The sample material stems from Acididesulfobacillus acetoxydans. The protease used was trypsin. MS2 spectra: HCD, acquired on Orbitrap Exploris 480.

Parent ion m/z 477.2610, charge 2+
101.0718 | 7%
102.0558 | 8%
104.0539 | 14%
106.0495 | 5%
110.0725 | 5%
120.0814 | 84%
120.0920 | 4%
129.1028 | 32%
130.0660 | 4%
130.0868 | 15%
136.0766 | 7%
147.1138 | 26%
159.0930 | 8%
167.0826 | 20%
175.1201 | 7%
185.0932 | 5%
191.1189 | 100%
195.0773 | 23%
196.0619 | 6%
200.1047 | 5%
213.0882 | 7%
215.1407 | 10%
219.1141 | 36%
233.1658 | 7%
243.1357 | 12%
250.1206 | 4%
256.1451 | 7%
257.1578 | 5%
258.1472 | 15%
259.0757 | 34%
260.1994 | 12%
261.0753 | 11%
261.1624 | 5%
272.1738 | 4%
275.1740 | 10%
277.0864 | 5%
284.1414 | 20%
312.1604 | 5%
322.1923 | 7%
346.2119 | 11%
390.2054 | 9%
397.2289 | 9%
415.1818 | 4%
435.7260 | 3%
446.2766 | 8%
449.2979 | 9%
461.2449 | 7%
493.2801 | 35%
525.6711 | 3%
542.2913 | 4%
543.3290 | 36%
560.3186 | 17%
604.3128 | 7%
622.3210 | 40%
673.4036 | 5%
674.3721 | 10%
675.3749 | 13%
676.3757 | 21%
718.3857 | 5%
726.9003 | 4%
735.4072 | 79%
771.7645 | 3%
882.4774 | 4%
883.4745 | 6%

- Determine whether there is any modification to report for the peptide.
  No reportable modification.

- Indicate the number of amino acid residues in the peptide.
  Length: 8 residues.

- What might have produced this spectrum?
  AFLEFAQK
Est. probability: 0.99
Next best: none

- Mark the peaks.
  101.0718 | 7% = imm. Q
102.0558 | 8% = imm. E
104.0539 | 14% = ?
106.0495 | 5% = ?
110.0725 | 5% = ?
120.0814 | 84% = imm. F
120.0920 | 4% = ?
129.1028 | 32% = y1-18
130.0660 | 4% = ?
130.0868 | 15% = y1-17
136.0766 | 7% = ?
147.1138 | 26% = y1
159.0930 | 8% = ?
167.0826 | 20% = ?
175.1201 | 7% = ?
185.0932 | 5% = ?
191.1189 | 100% = a2
195.0773 | 23% = ?
196.0619 | 6% = ?
200.1047 | 5% = int AQ
213.0882 | 7% = ?
215.1407 | 10% = int LE-28
219.1141 | 36% = b2
233.1658 | 7% = int FL-28
243.1357 | 12% = int LE
250.1206 | 4% = ?
256.1451 | 7% = ?
257.1578 | 5% = ?
258.1472 | 15% = y2-17
259.0757 | 34% = ?
260.1994 | 12% = ?
261.0753 | 11% = ?
261.1624 | 5% = int FL
272.1738 | 4% = ?
275.1740 | 10% = y2
277.0864 | 5% = ?
284.1414 | 20% = ?
312.1604 | 5% = ?
322.1923 | 7% = ?
346.2119 | 11% = y3
390.2054 | 9% = int FLE
397.2289 | 9% = ?
415.1818 | 4% = ?
435.7260 | 3% = ?
446.2766 | 8% = ?
449.2979 | 9% = ?
461.2449 | 7% = b4
493.2801 | 35% = y4
525.6711 | 3% = ?
542.2913 | 4% = ?
543.3290 | 36% = ?
560.3186 | 17% = ?
604.3128 | 7% = y5-18
622.3210 | 40% = y5
673.4036 | 5% = ?
674.3721 | 10% = ?
675.3749 | 13% = ?
676.3757 | 21% = ?
718.3857 | 5% = y6-17
726.9003 | 4% = ?
735.4072 | 79% = y6
771.7645 | 3% = ?
882.4774 | 4% = y7
883.4745 | 6% = ?

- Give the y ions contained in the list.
  y1, y2, y3, y4, y5, y6 and y7.

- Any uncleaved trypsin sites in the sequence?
  No site was missed.